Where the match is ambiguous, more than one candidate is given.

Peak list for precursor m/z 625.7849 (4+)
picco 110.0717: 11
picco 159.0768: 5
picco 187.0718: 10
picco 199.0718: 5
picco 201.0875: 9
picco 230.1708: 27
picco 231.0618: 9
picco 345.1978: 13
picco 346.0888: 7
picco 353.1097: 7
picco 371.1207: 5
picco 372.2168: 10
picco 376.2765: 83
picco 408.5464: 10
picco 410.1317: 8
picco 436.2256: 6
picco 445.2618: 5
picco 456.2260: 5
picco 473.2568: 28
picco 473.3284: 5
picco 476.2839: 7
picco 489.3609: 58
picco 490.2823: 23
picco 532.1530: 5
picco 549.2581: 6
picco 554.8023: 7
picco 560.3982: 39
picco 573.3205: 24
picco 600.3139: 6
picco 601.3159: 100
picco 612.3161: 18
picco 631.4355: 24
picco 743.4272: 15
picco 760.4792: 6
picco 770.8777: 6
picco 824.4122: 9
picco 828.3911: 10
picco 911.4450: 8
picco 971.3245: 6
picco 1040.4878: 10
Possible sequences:
#1 [TMT6plex]-DQQPS[Phospho]GSEGEDDDAEAALK[TMT6plex]	70%
#2 [TMT6plex]-DQQPSGS[Phospho]EGEDDDAEAALK[TMT6plex]	30%
Protein match: THUMP domain-containing protein 1 (Thumpd1, Q99J36)
Location: 82-100
Taxon: Mus musculus
Neutral mass: 2499.110 Da
Fragment matches, taking the likeliest candidate:
* 376.2765 = y_1
* 489.3609 = y_2
* 560.3982 = y_3
* 631.4355 = y_4
* 760.4792 = y_5
* 345.1978 = b_1
* 473.2568 = b_2
* 601.3159 = b_3
* 456.2260 = b_2-17
* 824.4122 = b_6-98
* 911.4450 = b_7-98
* 1040.4878 = b_8-98
* 445.2618 = a_2
* 573.3205 = a_3
* 159.0768 = internal-EG-28
* 187.0718 = internal-EG
* 201.0875 = internal-AE
* 231.0618 = internal-DD
* 346.0888 = internal-DDD
* 230.1708 = whole tag

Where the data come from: The sample was sourced from Mus musculus. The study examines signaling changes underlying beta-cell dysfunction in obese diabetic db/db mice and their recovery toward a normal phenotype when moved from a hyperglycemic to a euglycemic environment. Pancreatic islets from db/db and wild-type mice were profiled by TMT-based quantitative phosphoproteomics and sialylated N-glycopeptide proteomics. Sample details: strain: C57BL/6J; material: pancreatic islets.